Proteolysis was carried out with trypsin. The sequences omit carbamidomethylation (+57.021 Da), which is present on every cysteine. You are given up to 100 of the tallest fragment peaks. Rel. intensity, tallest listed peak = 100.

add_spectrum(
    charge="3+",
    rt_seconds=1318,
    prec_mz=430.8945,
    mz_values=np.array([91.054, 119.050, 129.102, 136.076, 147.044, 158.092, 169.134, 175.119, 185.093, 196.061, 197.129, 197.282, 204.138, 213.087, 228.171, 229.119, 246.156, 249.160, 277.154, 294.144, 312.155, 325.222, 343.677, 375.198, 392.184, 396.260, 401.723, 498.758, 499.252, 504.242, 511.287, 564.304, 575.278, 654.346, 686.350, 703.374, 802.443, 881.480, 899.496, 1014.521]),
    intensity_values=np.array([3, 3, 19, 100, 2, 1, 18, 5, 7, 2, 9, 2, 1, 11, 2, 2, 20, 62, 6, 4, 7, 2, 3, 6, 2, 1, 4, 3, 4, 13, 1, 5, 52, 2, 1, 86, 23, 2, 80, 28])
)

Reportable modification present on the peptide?
No.

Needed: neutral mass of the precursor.
M = (m/z − 1.00728) × 3 = 1289.662 Da.

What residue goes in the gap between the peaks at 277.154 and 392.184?
Observed difference: 115.030. Matching residue: aspartate (D). Residue mass: 115.027.

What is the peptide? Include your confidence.
YIDPVKAEEAR (near certain)

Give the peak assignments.
136.076 is Imm-Y, 158.092 is y1-NH3, 169.134 is int. PV-CO, 175.119 is y1, 185.093 is int. DP-CO, 197.129 is int. PV, 213.087 is int. DP, 228.171 is int. VK, 229.119 is int. ID, 246.156 is y2, 249.160 is a2, 277.154 is b2, 312.155 is int. DPV, 325.222 is int. PVK, 343.677 is y6-NH3++, 375.198 is y3, 392.184 is b3, 396.260 is int. PVKA, 401.723 is y7++, 498.758 is y9-H2O++, 499.252 is y9-NH3++, 504.242 is y4, 564.304 is y10++, 575.278 is y5, 654.346 is int. PVKAEE, 686.350 is y6-NH3, 703.374 is y6, 802.443 is y7, 881.480 is y8-H2O, 899.496 is y8, 1014.521 is y9

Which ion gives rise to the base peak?
m/z 136.076 = Imm-Y; the immonium ion of tyrosine.

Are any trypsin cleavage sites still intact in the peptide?
1, on the C-terminal side of K6.

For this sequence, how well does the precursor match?
The calculated m/z comes out at 430.8945, for an error of +0.1 ppm.

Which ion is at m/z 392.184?
That's b3 at m/z 392.184, in other words the first 3 residues (YID), charge 1+.